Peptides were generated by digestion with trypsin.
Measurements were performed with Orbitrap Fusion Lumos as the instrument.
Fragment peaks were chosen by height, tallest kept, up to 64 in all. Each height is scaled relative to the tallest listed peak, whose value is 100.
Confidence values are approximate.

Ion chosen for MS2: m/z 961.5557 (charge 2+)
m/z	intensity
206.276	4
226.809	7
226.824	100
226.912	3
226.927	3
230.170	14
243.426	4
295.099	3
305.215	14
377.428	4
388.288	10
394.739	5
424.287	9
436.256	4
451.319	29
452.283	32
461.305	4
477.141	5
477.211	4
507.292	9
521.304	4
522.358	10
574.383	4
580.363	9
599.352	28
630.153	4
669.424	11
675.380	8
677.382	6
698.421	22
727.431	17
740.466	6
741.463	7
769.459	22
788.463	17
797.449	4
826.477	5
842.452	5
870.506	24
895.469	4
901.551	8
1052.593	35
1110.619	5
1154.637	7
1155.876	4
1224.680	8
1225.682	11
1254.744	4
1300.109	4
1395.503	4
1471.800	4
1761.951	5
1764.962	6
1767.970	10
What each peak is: 451.319 (y1 +K[TMTpro]); 580.363 (y2 +E); 727.431 (y3 +F); 842.452 (y4 +D); 1052.593 (y6 +PL); 1224.680 (y8 +AT); 452.283 (b1 +[TMTpro]-F); 599.352 (b2 +F); 698.421 (b3 +V); 769.459 (b4 +A); 870.506 (b5 +T); 424.287 (a1); 741.463 (a4); 305.215 (cleaved tag); 1225.682 (y8 iso1)
Best candidate: [TMTpro]-FFVATPLDFEK[TMTpro]
Est. probability: 90%
Not ruled out: none in contention
Formula: C81[13C]14H142N14[15N]4O23; Precursor mass error: +6.4 ppm; Matched intensity: 46%; Bond coverage: 9 of 10; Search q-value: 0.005; Protein: Ribosomal RNA large subunit methyltransferase K/L-like methyltransferase domain-containing protein (Bd2362, Q6MKM6); Species: Bdellovibrio bacteriovorus